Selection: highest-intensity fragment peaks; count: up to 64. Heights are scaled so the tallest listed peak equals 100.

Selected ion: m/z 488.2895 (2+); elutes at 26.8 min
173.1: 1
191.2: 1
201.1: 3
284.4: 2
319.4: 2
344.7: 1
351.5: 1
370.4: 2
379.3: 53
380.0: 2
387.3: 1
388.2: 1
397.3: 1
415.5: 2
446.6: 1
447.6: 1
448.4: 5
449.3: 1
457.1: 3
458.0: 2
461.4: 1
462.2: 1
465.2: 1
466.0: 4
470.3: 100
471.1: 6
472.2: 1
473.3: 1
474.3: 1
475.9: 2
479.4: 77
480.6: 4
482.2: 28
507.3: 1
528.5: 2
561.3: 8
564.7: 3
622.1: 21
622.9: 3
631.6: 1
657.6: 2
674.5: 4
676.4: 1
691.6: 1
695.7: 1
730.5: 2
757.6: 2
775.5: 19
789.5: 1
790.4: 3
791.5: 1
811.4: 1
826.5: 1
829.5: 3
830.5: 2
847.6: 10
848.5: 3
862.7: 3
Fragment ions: 448.4 y4, 561.3 y5 +L, 674.5 y6 +L, 775.5 y7 +T, 862.7 y8 +S, 415.5 b4, 528.5 b5 +L, 829.5 b8 +ETA, 379.3 y7-H2O^2, 479.4 prec-H2O^2, 449.3 y4 iso1, 830.5 b8 iso1
Leading candidate: ISTLLETAK
Conf.: very high, 99%
Modified residues: none | Mass error: -0.4 ppm | Share of listed intensity explained: 43% | Bonds covered: 6 of 8 | Measured neutral mass: 974.564 Da | Residues whose order the peaks leave open: E6-A8

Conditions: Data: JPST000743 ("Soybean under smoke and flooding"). The sample: organism: Glycine max. The digest was prepared with trypsin. MS instrument: LTQ Orbitrap. MS2 resolution: low (0.5 m/z tolerance).